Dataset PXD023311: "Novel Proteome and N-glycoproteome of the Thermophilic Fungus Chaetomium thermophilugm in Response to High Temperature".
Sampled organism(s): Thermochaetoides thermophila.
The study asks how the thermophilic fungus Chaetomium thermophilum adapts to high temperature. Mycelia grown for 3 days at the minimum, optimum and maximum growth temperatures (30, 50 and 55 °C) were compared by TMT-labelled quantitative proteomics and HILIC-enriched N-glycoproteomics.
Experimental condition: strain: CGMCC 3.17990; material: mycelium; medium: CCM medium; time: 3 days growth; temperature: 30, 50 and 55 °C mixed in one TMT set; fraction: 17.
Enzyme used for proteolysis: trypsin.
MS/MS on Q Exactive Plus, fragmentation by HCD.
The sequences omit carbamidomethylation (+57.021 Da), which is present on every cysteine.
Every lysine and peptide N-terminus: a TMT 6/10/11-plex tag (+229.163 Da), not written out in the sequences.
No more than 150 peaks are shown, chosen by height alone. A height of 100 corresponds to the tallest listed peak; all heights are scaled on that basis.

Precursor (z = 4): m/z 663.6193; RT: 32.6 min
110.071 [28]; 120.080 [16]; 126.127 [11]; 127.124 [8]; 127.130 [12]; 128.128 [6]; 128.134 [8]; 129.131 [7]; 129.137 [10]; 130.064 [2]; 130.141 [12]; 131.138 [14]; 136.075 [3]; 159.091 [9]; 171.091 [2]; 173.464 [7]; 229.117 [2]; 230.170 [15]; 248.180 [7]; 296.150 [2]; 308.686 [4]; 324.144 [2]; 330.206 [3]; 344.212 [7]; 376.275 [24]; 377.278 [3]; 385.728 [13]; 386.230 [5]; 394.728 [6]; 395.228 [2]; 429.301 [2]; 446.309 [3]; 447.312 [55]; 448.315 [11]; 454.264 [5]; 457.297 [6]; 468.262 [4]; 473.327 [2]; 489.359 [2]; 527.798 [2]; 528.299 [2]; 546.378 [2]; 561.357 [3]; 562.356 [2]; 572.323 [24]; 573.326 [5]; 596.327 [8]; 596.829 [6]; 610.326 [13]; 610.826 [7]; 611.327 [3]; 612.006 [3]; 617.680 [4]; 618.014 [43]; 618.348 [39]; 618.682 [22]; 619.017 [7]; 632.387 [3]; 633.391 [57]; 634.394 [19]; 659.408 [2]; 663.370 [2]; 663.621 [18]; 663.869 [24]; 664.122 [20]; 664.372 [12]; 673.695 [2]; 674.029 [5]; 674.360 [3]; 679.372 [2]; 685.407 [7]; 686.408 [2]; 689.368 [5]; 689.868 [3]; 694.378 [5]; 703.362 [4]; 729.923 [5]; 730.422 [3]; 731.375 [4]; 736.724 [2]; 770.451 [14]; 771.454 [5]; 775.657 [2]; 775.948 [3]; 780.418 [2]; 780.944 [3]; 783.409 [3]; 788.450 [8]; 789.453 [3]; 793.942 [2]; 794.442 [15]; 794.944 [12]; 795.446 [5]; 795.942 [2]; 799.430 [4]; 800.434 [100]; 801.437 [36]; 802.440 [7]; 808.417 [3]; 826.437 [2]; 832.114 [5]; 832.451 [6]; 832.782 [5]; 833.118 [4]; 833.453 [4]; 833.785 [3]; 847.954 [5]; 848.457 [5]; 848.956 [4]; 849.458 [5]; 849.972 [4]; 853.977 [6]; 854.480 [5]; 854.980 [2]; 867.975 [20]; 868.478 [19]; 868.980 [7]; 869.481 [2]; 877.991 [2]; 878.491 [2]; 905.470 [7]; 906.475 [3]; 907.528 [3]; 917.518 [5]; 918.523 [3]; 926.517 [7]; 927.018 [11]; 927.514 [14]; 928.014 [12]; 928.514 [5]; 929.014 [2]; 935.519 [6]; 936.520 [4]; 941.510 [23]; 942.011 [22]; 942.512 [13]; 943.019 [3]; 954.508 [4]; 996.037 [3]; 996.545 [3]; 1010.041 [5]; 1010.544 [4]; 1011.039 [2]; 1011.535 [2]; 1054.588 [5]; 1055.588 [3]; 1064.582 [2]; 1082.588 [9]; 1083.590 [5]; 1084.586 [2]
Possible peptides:
* NIDLDPGFKEFFHWAK, probability 99%
PTMs: only the fixed ones
Calculated monoisotopic mass: 2650.4516 Da
Precursor mass error: -1.3 ppm
Intensity explained: 80%
Cleavages seen: 15 of 15
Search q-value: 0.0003
From protein: Phosphatase-like protein (CTHT_0037080, G0S7P6)
Taxon: Chaetomium thermophilum
Fragment matches: 376.275 (y1), 447.312 (y2), 633.391 (y3), 770.451 (y4), 385.728 (y4^2+), 917.518 (y5), 1064.582 (y6), 775.948 (y8^2+), 877.991 (y10^2+), 926.517 (y11^2+), 618.014 (y11^3+), 344.212 (b1), 457.297 (b2), 572.323 (b3), 685.407 (b4), 800.434 (b5), 954.508 (b7), 729.923 (b9^2+), 794.442 (b10^2+), 867.975 (b11^2+), 941.510 (b12^2+), 1010.041 (b13^2+), 673.695 (b13^3+), 308.686 (y3-NH3^2+), 783.409 (b5-NH3), 429.301 (a2), 663.621 (parent^4+), 229.117 (ID internal), 296.150 (HW-CO internal), 324.144 (HW internal), 562.356 (GFK internal), 659.408 (PGFK internal), 788.450 (PGFKE internal), 935.519 (PGFKEF internal), 110.071 (imm. H), 120.080 (imm. F), 159.091 (imm. W), 230.170 (tag ion), 126.127 (reporter), 127.124 (reporter), 127.130 (reporter), 128.128 (reporter), 128.134 (reporter), 129.131 (reporter), 129.137 (reporter), 130.141 (reporter), 131.138 (reporter), 377.278 (y1 13C), 386.230 (y4^2+ 13C), 448.315 (y2 13C), 573.326 (b3 13C), 618.348 (y11^3+ 13C), 618.682 (y11^3+ 13C2), 619.017 (y11^3+ 13C3), 634.394 (y3 13C), 663.869 (parent^4+ 13C), 664.122 (parent^4+ 13C2), 664.372 (parent^4+ 13C3), 674.029 (b13^3+ 13C), 674.360 (b13^3+ 13C2), 686.408 (b4 13C), 730.422 (b9^2+ 13C), 771.454 (y4 13C), 789.453 (PGFKE internal 13C), 794.944 (b10^2+ 13C), 795.446 (b10^2+ 13C2), 795.942 (b10^2+ 13C3), 801.437 (b5 13C), 802.440 (b5 13C2), 868.478 (b11^2+ 13C), 868.980 (b11^2+ 13C2), 869.481 (b11^2+ 13C3), 878.491 (y10^2+ 13C), 918.523 (y5 13C), 927.018 (y11^2+ 13C), 927.514 (y11^2+ 13C2), 928.014 (y11^2+ 13C3), 936.520 (PGFKEF internal 13C), 942.011 (b12^2+ 13C), 942.512 (b12^2+ 13C2), 943.019 (b12^2+ 13C3), 1010.544 (b13^2+ 13C), 1011.039 (b13^2+ 13C2), 1011.535 (b13^2+ 13C3)